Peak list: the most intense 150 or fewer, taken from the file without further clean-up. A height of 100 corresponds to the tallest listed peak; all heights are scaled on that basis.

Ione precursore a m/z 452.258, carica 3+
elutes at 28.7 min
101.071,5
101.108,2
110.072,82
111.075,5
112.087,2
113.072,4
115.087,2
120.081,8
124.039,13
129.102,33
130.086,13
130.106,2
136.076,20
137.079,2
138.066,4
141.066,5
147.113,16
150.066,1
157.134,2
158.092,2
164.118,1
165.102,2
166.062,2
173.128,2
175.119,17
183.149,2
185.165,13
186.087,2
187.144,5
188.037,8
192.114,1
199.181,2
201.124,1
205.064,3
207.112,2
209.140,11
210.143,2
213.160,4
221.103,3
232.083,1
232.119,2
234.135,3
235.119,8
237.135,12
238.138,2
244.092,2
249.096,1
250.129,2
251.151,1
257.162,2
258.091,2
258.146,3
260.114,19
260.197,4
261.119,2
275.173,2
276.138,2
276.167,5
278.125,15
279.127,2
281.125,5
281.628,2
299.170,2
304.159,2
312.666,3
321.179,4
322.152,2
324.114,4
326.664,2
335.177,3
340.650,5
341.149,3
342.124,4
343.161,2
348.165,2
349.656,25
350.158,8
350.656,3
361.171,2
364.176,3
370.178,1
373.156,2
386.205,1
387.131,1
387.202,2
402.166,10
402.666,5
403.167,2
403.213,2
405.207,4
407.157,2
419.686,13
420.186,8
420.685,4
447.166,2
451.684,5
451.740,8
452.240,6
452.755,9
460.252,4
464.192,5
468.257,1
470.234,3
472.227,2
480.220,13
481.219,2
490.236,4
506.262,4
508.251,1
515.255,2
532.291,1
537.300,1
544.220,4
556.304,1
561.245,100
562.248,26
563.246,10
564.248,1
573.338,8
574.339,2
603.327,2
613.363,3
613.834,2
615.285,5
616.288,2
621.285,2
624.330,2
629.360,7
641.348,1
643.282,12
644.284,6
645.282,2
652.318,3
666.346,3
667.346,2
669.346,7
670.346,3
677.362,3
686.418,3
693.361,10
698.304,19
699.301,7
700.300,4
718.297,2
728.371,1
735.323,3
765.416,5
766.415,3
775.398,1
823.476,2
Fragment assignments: y1+ +K (147.113) | y2+ +Q (275.173) | y4+ +GQ (460.252) | y5+ +L (573.338) | y6+ +I (686.418) | y7+ +H (823.476) | y10++ +FQQ (613.834) | b2+ +KF (276.167) | b4+ +QQ (532.291) | b5+ +H (669.346) | b5++ (335.177) | y1-H2O+ (129.102) | y1-NH3+ (130.086) | y2-H2O+ (257.162) | y2-NH3+ (258.146) | y3-NH3+ (386.205) | y5-NH3+ (556.304) | b3-NH3+ (387.202) | b4-NH3+ (515.255) | b5-NH3+ (652.318) | b5-NH3++ (326.664) | b8-NH3++ (468.257) | a1+ (101.108) | a5+ (641.348) | internal-LGQ (299.170) | immonium Q (101.071) | immonium H (110.072) | immonium F (120.081) | immonium H M+1 (111.075) | y1-H2O+ M+1 (130.106) | y5+ M+1 (574.339) | b5+ M+1 (670.346)
Ranking:
* KFQQHILGQQK (confidence 0.99)
Mods: none | Calculated mass: 1353.7517 Da | Share of listed intensity explained: 26% | Source protein: Serine/threonine-protein kinase TAO2 (TAOK2, Q9UL54) | Observed mass: 1353.752 Da
Further peaks fit a co-eluting peptide: HVENYLK, charge 2, m/z 451.74; its peaks: b2+ (237.135) | y2+ (260.197) | b4+ (480.220) | y4+ (537.300) | b5+ (643.282) | y5+ (666.346) | y6+ (765.416)

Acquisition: The sample material stems from Homo sapiens. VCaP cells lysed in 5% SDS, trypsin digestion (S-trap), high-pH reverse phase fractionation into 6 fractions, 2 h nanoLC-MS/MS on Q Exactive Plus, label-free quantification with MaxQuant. Experimental condition: strain: VCaP; material: prostate cancer cell line. The proteins underwent trypsin digestion. Acquisition: HCD on Q Exactive Plus.